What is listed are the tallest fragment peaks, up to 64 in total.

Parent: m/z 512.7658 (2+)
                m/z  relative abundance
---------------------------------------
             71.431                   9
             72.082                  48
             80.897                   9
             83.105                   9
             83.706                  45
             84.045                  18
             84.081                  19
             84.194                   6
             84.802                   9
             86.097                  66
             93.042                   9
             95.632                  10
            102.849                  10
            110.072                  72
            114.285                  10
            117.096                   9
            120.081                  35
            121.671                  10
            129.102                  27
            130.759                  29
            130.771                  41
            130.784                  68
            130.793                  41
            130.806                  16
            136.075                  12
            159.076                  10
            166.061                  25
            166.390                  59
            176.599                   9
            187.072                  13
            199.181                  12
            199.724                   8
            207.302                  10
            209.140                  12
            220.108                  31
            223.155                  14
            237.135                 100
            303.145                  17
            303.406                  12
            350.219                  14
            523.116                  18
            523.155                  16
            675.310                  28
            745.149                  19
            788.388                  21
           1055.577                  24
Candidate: VHIADVSHF
Estimated probability: 0.90
Modifications: none
Formula: C47H69N13O13
Mass error: +3.2 ppm
Explained intensity: 37%
Backbone bonds with an ion: 3 of 8
Protein's organism: Homo sapiens
Stretches of unproven order: V1-H2, A4-S7, H8-F9
Ions assigned: 72.082: imm V | 86.097: imm L/I | 110.072: imm H | 120.081: imm F | 209.140: a2 | 237.135: b2 | 303.145: y2 | 350.219: b3 | 675.310: y6 | 788.388: y7

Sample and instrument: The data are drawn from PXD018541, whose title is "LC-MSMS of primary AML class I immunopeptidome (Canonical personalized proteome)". Sample: Homo sapiens. There was no protease digestion in this experiment. Instrument for these spectra: Q Exactive HF.